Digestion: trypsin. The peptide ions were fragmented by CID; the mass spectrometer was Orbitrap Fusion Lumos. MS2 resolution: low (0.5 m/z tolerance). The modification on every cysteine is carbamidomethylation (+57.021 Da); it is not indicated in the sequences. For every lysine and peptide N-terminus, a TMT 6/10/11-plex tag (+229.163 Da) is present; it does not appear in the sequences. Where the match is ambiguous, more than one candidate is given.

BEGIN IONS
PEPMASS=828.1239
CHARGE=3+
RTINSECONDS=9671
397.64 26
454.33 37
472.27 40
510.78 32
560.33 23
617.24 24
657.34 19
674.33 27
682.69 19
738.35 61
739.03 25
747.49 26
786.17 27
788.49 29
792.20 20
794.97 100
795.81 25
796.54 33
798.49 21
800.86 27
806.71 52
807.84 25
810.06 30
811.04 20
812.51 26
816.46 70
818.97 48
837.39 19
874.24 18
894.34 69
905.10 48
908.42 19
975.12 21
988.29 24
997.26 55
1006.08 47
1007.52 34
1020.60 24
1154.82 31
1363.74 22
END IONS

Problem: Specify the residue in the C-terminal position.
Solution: Arginine (R)

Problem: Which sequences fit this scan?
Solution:
* IGGSIHLIVNNQLGYTTPAER [confident]

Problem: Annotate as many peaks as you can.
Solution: 397.64 [b6^2+], 454.33 [b7^2+], 472.27 [y4], 510.78 [b8^2+], 560.33 [b9^2+], 617.24 [b10^2+], 657.34 [b5 or y6-NH3], 674.33 [y6], 682.69 [y12^2+], 738.35 [b12^2+], 786.17 [b13-H2O^2+], 788.49 [y14^2+], 794.97 [b13^2+], 837.39 [y7], 894.34 [y8], 905.10 [b15^2+], 997.26 [b17-H2O^2+], 1006.08 [b17^2+], 1007.52 [y9], 1020.60 [b8], 1154.82 [b20^2+], 1363.74 [y12]

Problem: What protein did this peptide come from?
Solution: 2-oxoadipate dehydrogenase complex component E1 (Dhtkd1, Q4KLP0), residues 356 to 376; number of other genes with the same peptide: 1.